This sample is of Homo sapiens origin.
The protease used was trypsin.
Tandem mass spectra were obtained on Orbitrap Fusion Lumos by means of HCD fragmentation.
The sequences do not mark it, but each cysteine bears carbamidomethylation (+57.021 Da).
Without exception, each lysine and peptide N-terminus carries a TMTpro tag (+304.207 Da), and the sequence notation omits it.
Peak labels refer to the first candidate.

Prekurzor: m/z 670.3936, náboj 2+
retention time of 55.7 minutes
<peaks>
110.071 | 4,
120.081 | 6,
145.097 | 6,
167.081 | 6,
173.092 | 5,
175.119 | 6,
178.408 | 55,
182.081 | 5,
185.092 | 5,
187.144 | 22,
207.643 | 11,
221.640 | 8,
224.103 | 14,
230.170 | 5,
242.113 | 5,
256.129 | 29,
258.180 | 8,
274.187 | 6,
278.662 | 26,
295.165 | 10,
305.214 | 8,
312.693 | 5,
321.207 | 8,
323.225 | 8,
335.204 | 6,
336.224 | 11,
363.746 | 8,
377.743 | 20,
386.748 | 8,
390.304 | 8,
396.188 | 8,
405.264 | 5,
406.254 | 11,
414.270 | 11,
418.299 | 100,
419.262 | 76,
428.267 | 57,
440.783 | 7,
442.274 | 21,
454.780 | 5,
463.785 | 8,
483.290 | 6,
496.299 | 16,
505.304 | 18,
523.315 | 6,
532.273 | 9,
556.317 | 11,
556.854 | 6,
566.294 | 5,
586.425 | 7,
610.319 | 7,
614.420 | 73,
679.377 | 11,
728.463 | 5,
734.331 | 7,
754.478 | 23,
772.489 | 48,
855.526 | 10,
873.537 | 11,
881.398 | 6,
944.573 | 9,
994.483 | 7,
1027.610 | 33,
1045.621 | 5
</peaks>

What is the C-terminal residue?
Tyrosine [Y].

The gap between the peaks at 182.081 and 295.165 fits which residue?
Peak-to-peak difference 113.084; matches leucine or isoleucine (L/I), residue mass 113.084.

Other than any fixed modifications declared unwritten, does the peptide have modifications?
Nope.

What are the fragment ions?
ion	m/z
y1+	182.081
y2+	295.165
cleaved tag	305.214
a1+	390.304
b1+	418.299
a3+	586.425
b3+	614.420
b5-H2O+	754.478
b5+	772.489
b6-H2O+	855.526
b6+	873.537
b7+	944.573
b8-H2O+	1027.610
b8+	1045.621

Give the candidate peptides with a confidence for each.
LPVGTTATLY
ID confidence: 99%

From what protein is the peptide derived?
Very-long-chain enoyl-CoA reductase (TECR, Q9NZ01), residues 68 to 77.

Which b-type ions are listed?
b1, b3, b5, b6, b7 and b8.